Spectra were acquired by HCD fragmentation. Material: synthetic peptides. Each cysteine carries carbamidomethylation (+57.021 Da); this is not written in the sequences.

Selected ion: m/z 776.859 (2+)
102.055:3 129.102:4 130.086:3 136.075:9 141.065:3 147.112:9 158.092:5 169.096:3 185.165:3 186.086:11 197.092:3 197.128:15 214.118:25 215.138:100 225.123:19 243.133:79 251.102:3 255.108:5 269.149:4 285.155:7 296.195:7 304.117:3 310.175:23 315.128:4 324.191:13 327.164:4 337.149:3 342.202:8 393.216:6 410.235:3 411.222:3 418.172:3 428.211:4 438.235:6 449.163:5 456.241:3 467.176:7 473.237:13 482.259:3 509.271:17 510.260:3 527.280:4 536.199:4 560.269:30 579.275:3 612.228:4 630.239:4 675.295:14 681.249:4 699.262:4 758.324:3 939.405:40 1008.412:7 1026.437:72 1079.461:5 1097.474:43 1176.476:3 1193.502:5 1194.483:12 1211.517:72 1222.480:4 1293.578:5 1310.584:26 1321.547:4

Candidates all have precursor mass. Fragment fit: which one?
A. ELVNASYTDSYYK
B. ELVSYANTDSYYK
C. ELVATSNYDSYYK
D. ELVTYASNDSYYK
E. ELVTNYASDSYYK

Answer: A
In terms of matched b and y ions, the counts are 14 for A, 9 for B, 9 for C, 9 for D and 9 for E.

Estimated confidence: 99%
Fragment matches: [(102.055, "a1"), (129.102, "y1-H2O"), (130.086, "y1-NH3"), (136.075, "Y immonium"), (147.112, "y1"), (158.092, "int NA-CO"), (186.086, "int NA"), (214.118, "int VN"), (215.138, "a2"), (225.123, "b2-H2O"), (243.133, "b2"), (251.102, "int SY"), (285.155, "int VNA"), (310.175, "y2"), (324.191, "b3-H2O"), (342.202, "b3"), (438.235, "b4-H2O"), (456.241, "b4"), (467.176, "int SYTD"), (473.237, "y3"), (509.271, "b5-H2O"), (527.280, "b5"), (560.269, "y4"), (675.295, "y5"), (939.405, "y7"), (1026.437, "y8"), (1079.461, "y9-H2O"), (1097.474, "y9"), (1193.502, "y10-H2O"), (1194.483, "y10-NH3"), (1211.517, "y10"), (1310.584, "y11")]